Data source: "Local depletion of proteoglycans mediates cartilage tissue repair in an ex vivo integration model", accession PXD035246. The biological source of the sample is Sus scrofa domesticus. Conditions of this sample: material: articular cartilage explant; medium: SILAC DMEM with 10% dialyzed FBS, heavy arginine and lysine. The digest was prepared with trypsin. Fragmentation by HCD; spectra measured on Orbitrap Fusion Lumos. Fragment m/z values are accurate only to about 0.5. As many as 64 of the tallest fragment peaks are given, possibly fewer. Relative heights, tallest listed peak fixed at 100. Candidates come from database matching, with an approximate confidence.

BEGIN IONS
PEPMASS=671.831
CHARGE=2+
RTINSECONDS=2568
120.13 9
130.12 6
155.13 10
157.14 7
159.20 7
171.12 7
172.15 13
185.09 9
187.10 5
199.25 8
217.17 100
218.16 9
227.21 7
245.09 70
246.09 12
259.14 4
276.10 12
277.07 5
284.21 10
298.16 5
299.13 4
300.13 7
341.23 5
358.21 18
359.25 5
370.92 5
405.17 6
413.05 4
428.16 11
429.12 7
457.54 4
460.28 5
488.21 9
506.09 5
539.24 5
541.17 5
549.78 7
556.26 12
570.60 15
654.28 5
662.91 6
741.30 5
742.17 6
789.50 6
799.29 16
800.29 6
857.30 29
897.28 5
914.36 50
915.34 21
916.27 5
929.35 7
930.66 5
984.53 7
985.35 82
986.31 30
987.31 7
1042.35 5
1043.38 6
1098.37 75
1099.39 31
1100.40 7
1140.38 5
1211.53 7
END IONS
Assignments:
155.13	y1+ +K[Label:13C(6)15N(2)]
341.23	y2+ +W
428.16	y3+ +S
556.26	y4+ +Q
799.29	y6+ +QD
914.36	y7+ +D
985.35	y8+ +A
1098.37	y9+ +L
549.78	y9++
1211.53	y10+ +L
245.09	b2+ +ML
358.21	b3+ +L
539.24	y4-NH3+
217.17	a2+
662.91	precursor-H2O++
359.25	b3+ iso1
800.29	y6+ iso1
986.31	y8+ iso1
1099.39	y9+ iso1
Best candidate: MLLADQDQSWK[Label:13C(6)15N(2)]
Assignment confidence: very strong
Next best: none found
Share of listed intensity explained: 61%; Cleavages seen: 9 of 10; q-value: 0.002; Neutral mass: 1341.647 Da